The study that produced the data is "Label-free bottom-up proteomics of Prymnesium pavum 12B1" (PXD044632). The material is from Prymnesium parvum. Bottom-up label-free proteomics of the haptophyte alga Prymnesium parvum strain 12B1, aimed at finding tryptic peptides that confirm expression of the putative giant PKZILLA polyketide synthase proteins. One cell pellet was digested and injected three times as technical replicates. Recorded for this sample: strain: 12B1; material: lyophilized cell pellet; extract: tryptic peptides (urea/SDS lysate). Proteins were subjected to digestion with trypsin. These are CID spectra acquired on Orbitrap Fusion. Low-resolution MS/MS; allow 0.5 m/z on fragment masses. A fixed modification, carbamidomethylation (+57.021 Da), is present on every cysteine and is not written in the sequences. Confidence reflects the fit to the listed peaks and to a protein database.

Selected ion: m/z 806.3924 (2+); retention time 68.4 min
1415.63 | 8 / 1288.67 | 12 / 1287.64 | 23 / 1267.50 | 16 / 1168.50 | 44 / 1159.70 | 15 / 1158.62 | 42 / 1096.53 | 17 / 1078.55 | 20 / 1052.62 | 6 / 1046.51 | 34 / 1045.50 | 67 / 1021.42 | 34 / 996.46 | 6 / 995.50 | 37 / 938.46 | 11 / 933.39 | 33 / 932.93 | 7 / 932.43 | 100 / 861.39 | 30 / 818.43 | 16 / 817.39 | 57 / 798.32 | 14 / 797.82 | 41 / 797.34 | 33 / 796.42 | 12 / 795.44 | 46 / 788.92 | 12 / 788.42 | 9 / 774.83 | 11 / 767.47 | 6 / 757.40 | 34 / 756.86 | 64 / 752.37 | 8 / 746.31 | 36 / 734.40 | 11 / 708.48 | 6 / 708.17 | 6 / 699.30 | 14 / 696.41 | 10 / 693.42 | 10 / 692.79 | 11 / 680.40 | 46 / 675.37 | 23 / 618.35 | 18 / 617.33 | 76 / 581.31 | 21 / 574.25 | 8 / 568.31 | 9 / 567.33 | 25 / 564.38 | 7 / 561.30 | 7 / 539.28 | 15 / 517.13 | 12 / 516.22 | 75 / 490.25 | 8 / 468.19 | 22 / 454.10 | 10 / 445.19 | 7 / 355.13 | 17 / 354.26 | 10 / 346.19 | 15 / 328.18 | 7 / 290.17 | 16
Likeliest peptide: VPQELIDAETPEDR (firm)
Theoretical neutral mass: 1610.7788 Da
Bonds covered: 11 of 13
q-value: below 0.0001
Source protein: C2 domain-containing protein (AB1Y20_010503, A0AB34IRB0)
Taxon: Prymnesium parvum
Residues the ladder does not order: P11-E12, D13-R14
Peak identities:
y2	290.17
b4	454.10
y4	516.22
y4 isotope	517.13
a5	539.28
b5	567.33
b5 isotope	568.31
y5	617.33
y5 isotope	618.35
b6	680.40
y12++	708.48
y6	746.31
y13++	756.86
a7	767.47
b7	795.44
b7 isotope	796.42
parent-H2O++	797.82
y7	817.39
y7 isotope	818.43
y8	932.43
b9	995.50
b9 isotope	996.46
y9	1045.50
y9 isotope	1046.51
b10-H2O	1078.55
b10	1096.53
y10	1158.62
y10 isotope	1159.70
y11	1287.64
y11 isotope	1288.67
y12	1415.63